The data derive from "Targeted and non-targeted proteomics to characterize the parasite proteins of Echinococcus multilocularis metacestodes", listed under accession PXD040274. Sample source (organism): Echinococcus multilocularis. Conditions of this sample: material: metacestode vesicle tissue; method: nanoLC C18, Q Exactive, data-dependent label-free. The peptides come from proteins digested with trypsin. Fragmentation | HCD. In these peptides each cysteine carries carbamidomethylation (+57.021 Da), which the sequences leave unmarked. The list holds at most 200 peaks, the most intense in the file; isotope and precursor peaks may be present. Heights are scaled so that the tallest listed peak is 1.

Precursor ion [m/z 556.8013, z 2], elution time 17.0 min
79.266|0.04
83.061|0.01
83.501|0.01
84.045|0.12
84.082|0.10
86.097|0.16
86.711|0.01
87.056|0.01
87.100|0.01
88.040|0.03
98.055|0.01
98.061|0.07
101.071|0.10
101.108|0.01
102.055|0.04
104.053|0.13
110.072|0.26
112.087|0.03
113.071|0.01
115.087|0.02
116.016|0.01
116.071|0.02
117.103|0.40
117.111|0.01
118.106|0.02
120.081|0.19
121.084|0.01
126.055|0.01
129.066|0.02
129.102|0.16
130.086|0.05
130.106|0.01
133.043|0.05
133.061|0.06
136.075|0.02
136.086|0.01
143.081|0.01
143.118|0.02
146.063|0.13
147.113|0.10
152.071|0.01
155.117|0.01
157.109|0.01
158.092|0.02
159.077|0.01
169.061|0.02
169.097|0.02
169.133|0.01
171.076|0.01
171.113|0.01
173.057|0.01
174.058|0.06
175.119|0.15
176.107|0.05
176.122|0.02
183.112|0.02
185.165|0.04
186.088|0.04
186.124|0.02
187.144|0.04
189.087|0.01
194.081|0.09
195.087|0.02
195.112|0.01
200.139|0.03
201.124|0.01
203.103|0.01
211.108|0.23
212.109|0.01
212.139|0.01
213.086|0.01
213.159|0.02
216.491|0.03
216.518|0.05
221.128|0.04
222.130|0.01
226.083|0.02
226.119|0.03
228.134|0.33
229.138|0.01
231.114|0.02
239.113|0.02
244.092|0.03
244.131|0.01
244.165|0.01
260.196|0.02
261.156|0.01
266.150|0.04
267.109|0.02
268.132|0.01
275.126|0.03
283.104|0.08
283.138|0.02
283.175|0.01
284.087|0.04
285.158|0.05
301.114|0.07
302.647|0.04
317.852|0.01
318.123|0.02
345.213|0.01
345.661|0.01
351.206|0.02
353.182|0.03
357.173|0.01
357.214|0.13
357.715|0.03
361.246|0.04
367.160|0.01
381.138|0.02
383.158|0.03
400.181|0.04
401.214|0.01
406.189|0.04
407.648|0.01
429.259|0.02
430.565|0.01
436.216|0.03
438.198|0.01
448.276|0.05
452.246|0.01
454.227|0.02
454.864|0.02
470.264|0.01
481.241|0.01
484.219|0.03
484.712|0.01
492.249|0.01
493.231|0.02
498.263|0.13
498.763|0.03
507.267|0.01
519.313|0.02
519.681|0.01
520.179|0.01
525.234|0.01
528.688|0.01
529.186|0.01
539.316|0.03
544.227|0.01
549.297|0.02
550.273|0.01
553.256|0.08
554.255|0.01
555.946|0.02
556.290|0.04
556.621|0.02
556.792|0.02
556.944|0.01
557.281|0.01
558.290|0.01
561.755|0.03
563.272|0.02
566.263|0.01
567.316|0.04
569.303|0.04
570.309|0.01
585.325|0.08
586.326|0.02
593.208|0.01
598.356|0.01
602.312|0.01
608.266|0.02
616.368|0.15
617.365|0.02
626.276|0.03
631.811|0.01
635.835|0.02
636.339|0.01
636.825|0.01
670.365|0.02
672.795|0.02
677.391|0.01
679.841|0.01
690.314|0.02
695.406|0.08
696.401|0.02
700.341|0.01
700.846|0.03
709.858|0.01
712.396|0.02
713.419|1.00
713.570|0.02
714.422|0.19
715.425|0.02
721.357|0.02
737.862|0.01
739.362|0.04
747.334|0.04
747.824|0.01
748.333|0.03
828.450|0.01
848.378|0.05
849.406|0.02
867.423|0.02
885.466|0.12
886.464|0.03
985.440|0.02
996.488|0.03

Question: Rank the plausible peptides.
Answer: VQGDPPASTLK 99%

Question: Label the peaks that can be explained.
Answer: 713.419 = y7; 228.134 = b2; 211.108 = b2-NH3; 714.422 = y7 isotope; 86.097 = immonium L/I; 129.102 = y1-H2O; 616.368 = y6; 357.214 = y7++; 498.263 = y10-H2O++; 84.045 = immonium Q-NH3; 885.466 = y9; 147.113 = y1; 84.082 = immonium K-NH3; 101.071 = immonium Q; 695.406 = y7-H2O; 301.114 = int(QGD); 130.086 = y1-NH3; 448.276 = y4; 285.158 = b3; 186.088 = int(QG); 361.246 = y3; 567.316 = int(PPASTL); 400.181 = b4; 266.150 = int(PPA); 88.040 = immonium D; 886.464 = y9 isotope; 498.763 = y10-H2O++ isotope; 357.715 = y7++ isotope; 353.182 = int(PPAS); 383.158 = b4-NH3; 200.139 = a2; 260.196 = y2; 454.227 = int(PPAST); 519.313 = y5; 169.097 = int(PA); 158.092 = int(QG-CO); 715.425 = y7 2nd isotope; 268.132 = b3-NH3; 195.112 = int(PP); 229.138 = b2 isotope; 159.077 = int(AS); 130.106 = y1-H2O isotope; 828.450 = y8; 598.356 = y6-H2O; 367.160 = int(GDPP); 470.264 = int(PASTL); 189.087 = int(ST); 87.100 = immonium L/I isotope; 173.057 = int(GD); 213.086 = int(DP); 507.267 = y10++; 171.076 = int(ST-H2O); 212.109 = b2-NH3 isotope; 101.108 = immonium K

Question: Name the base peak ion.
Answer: The peak at m/z 713.419 belongs to y7, i.e. the last 7 residues (PPASTLK), charge 1+.